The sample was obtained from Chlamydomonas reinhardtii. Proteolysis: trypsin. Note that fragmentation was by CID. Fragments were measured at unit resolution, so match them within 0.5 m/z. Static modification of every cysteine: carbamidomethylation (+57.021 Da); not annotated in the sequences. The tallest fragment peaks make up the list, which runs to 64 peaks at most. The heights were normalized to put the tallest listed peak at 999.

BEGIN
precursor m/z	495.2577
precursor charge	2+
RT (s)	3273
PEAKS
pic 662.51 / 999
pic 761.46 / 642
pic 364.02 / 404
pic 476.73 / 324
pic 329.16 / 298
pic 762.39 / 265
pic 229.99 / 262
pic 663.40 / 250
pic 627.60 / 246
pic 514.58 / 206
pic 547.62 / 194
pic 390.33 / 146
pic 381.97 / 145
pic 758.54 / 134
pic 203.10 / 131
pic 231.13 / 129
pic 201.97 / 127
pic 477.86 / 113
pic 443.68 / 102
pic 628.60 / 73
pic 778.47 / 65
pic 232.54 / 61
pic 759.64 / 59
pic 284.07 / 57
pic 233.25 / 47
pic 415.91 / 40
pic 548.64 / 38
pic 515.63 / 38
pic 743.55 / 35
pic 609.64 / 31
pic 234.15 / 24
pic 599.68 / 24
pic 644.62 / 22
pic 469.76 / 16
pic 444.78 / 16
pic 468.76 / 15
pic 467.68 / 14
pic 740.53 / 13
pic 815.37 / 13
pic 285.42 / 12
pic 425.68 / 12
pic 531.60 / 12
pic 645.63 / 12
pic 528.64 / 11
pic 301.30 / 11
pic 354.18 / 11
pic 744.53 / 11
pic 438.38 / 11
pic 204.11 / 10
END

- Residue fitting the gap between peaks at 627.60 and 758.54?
  A gap of 130.94 fits methionine (M), residue mass 131.04.

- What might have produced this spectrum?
  DLVDAIMGR (99%)

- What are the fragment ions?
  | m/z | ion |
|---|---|
| 662.51 | y6 |
| 761.46 | y7 |
| 476.73 | y4 |
| 762.39 | y7 isotope |
| 663.40 | y6 isotope |
| 627.60 | b6 |
| 514.58 | b5 |
| 547.62 | y5 |
| 758.54 | b7 |
| 477.86 | y4 isotope |
| 443.68 | b4 |
| 628.60 | b6 isotope |
| 232.54 | y2 |
| 759.64 | b7 isotope |
| 548.64 | y5 isotope |
| 515.63 | b5 isotope |
| 743.55 | y7-H2O |
| 609.64 | b6-H2O |
| 599.68 | a6 |
| 644.62 | y6-H2O |
| 444.78 | b4 isotope |
| 744.53 | y7-H2O isotope |

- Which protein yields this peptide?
  Uncharacterized protein (CHLRE_12g527850v5, A8J5C3), residues 220 to 228.

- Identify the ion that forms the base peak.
  The identity of the m/z 662.51 peak is y6: the last 6 residues (DAIMGR), charge 1+.

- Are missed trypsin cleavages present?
  None.